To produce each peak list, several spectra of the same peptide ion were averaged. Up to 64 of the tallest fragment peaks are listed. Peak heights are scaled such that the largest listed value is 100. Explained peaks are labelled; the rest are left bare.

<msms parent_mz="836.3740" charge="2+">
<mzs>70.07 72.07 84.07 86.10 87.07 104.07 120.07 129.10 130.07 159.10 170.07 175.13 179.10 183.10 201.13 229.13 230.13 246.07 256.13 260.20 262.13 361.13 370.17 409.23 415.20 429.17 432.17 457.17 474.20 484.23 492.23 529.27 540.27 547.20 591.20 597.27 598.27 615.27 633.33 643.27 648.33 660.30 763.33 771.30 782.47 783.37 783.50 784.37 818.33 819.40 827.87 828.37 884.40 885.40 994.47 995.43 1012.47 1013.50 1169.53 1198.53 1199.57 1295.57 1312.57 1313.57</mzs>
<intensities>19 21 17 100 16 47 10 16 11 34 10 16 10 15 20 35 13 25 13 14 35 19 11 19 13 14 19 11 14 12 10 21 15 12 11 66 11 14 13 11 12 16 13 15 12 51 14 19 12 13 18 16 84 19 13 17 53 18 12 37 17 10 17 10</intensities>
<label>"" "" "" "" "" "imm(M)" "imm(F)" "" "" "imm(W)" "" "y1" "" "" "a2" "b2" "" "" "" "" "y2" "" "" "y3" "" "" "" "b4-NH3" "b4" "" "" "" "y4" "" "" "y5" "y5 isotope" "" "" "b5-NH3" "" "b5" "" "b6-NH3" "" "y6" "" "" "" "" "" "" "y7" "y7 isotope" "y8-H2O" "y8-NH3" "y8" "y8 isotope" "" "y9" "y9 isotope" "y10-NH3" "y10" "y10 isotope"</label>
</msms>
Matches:
* IDMNWQTWGMFSR (confidence 99%)
Monoisotopic mass: 1670.7334 Da
Matched intensity: 54%
Residues whose order the peaks leave open: I1-D2

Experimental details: The sample originates from Rattus norvegicus. The fragmentation method was CID. Fragment masses are of low resolution, good to about 0.5 m/z.